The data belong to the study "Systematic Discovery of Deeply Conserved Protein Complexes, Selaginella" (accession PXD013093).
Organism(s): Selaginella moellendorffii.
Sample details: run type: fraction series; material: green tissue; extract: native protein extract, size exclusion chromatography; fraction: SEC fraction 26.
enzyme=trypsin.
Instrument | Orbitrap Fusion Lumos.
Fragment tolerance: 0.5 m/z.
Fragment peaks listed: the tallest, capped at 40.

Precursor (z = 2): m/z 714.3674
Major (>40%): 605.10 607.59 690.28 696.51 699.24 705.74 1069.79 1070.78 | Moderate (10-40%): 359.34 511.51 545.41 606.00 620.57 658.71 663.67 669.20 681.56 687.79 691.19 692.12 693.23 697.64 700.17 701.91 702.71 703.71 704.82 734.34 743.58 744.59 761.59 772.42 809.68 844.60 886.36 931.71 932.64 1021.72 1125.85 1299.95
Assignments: y4 (545.41), y5 +L (658.71), y6 +W (844.60), y8 +PQ (1069.79), y10 +DD (1299.95), b3 +KDD (359.34), b9 (1125.85), parent-H2O 2+ (705.74), y8 13C (1070.78)
Top candidate: KDDPQWLIEQR [confident, 99%]
PTMs: none
Molecular formula: C63H98N18O20
Calculated mass: 1426.7205 Da
Error: -0.2 ppm
Explained intensity: 28%
Bonds covered: 6 of 10
Order taken from the database: P4-Q5, I8-E9, Q10-R11